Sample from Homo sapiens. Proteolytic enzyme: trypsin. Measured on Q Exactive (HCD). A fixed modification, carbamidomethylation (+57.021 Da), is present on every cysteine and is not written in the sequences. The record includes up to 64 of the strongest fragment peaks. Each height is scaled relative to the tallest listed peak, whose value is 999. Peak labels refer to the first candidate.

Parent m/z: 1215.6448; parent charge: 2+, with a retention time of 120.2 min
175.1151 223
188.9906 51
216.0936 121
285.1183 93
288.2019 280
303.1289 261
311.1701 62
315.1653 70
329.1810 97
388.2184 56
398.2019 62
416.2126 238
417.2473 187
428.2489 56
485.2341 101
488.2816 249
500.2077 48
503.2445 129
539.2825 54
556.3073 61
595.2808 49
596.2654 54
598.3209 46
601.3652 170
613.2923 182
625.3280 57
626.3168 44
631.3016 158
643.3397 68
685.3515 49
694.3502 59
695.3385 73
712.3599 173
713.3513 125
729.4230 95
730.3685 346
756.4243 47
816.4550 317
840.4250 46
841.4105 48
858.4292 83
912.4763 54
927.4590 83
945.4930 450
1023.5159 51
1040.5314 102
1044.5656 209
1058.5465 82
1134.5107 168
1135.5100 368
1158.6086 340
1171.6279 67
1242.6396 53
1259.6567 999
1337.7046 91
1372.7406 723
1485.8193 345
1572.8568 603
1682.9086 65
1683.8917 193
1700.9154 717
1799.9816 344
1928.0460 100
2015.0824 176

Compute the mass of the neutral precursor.
2429.275 Da; that is (m/z − 1.00728) times 2.

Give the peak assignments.
288.2019 y2 +IR, 417.2473 y3 +E, 488.2816 y4 +A, 601.3652 y5 +L, 729.4230 y6 +Q, 816.4550 y7 +S, 945.4930 y8 +E, 1044.5656 y9 +V, 1158.6086 y10 +N, 1259.6567 y11 +T, 1372.7406 y12 +I, 1572.8568 y14 +SL, 1700.9154 y15 +Q, 1799.9816 y16 +V, 1928.0460 y17 +Q, 2015.0824 y18 +S, 303.1289 b3 +SSQ, 416.2126 b4 +L, 503.2445 b5 +S, 631.3016 b6 +Q, 730.3685 b7 +V, 858.4292 b8 +Q, 1058.5465 b10 +SL, 1171.6279 b11 +I, 1242.6396 y11-17, 1682.9086 y15-18, 1683.8917 y15-17, 285.1183 b3-18, 398.2019 b4-18, 485.2341 b5-18, 613.2923 b6-18, 712.3599 b7-18, 713.3513 b7-17, 840.4250 b8-18, 841.4105 b8-17, 927.4590 b9-18, 1040.5314 b10-18, 388.2184 a4, 311.1701 int(SQL-18), 315.1653 int(SQV), 329.1810 int(SQL), 428.2489 int(LSQV)

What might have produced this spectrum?
1. SSQLSQVQSLITNVESQLAEIR - high, 99%